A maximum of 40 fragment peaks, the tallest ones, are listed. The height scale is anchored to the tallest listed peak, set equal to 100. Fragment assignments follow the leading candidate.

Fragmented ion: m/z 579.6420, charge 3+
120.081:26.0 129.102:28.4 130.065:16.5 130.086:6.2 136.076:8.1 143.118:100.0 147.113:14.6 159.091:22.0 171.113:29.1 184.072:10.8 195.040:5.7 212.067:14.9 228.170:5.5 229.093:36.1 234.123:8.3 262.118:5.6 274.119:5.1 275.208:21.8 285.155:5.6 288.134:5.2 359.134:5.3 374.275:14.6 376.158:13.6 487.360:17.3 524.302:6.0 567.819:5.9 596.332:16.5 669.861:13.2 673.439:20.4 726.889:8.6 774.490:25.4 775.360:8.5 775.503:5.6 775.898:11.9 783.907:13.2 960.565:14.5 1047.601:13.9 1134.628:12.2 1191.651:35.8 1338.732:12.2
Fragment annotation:
  147.113 y1
  275.208 y2
  374.275 y3
  487.360 y4
  673.439 y5
  774.490 y6
  960.565 y7
  1047.601 y8
  524.302 y8++
  1134.628 y9
  567.819 y9++
  1191.651 y10
  596.332 y10++
  669.861 y11++
  726.889 y12++
  783.907 y13++
  171.113 b2
  285.155 b3
  129.102 y1-H2O
  130.086 y1-NH3
  143.118 a2
  228.170 internal VK
  229.093 internal NN
  234.123 internal NF-CO
  262.118 internal NF
  274.119 internal SW
  288.134 internal WT
  376.158 internal NNF
  120.081 immonium F
  159.091 immonium W
Shortlist:
1) AVNNFGSSWTWLVKK, confident
Molecular formula: C82H121N21O21; Precursor error: -0.2 ppm; Bonds covered: 13 of 14; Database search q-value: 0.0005; Observed mass: 1735.904 Da

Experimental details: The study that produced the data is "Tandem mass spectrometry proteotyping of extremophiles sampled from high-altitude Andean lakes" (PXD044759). Environmental isolates cultivated from high-altitude Andean lakes were identified by tandem mass spectrometry proteotyping and compared with 16S rRNA gene sequencing. This dataset holds the shotgun proteome of isolate SS13, a potential new genus related to Chromatiaceae/Alteromonadaceae, searched against a Rheinheimera pan-proteome and its own genome-derived database. The digest was prepared with trypsin. The experiment used Q Exactive HF as its mass spectrometer.